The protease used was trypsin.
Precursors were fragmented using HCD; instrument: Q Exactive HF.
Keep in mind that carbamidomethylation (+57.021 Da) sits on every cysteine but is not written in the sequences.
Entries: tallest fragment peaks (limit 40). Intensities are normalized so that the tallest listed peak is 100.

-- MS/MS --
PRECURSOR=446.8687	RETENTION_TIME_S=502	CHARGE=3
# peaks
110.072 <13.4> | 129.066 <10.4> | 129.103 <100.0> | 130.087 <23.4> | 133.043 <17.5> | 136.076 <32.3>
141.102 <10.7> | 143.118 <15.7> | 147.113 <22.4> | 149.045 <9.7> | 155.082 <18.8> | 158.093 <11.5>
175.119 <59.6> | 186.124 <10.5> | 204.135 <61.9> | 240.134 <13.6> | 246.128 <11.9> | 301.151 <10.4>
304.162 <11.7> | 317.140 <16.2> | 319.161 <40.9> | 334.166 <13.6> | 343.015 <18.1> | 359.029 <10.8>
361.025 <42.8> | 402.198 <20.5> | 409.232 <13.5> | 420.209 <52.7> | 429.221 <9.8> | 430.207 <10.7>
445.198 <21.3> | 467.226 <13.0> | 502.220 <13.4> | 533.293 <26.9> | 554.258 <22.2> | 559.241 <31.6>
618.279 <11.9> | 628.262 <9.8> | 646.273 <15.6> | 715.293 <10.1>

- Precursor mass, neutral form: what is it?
  1337.584 Da, where the mass equals 3 times (m/z − 1.00728).

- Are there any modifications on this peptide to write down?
  Yes, list deamidation on N10.

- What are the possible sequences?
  {"RCQGGSCITN(deam)GK": 0.99}

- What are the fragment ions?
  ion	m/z
y1-H2O	129.103
y2	204.135
y4	420.209
y3	319.161
b5	559.241
y5	533.293
y1-NH3	130.087
y1	147.113
b3	445.198
y4-H2O	402.198
imm. C(cam)	133.043
b2	317.140
b6	646.273
b4	502.220
a6	618.279
y2-H2O	186.124
y3-H2O	301.151
b6-H2O	628.262